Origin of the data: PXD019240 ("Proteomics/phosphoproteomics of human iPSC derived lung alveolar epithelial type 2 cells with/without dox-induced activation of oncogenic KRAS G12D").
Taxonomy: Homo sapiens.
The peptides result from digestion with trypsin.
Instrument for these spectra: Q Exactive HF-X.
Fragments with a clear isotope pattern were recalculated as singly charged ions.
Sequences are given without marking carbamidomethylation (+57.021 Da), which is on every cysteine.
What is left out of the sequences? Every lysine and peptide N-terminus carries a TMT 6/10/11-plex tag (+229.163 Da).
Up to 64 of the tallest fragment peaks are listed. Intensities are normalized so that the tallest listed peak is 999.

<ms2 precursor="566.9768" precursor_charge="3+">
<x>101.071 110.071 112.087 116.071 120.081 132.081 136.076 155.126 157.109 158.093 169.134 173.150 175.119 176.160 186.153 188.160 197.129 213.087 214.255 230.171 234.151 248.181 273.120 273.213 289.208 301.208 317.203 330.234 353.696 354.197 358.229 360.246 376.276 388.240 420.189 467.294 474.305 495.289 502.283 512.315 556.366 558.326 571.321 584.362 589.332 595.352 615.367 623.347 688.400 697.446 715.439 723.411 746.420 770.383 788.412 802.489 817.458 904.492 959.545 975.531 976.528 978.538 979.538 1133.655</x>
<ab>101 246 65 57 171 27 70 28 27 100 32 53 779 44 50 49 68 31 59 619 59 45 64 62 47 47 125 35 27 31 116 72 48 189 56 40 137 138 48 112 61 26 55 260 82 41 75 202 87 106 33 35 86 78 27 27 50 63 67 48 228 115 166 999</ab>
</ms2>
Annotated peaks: 175.119 is y1 +R, 474.305 is y4 +SIV, 589.332 is y5 +D, 688.400 is y6 +V, 358.229 is b1 +Q, 495.289 is b2 +H, 623.347 is b3 +Q, 770.383 is b4 +M(+15.99), 157.109 is y1-H2O, 158.093 is y1-NH3, 571.321 is y5-H2O, 330.234 is a1, 467.294 is a2, 595.352 is a3, 101.071 is imm(Q), 110.071 is imm(H), 112.087 is imm(R-NH3), 230.171 is intact tag
Top hit: QHQM(+15.99)QLVDSIVR, probability 99%
Chemical formula: C69[13C]4H124N21[15N]O22S | Monoisotopic mass: 1697.9086 Da | Mass error: -0.0 ppm | Bond coverage: 8 of 11 | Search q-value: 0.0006 | Measured neutral mass: 1697.909 Da | Order taken from the database: Q5-L6, S9-V11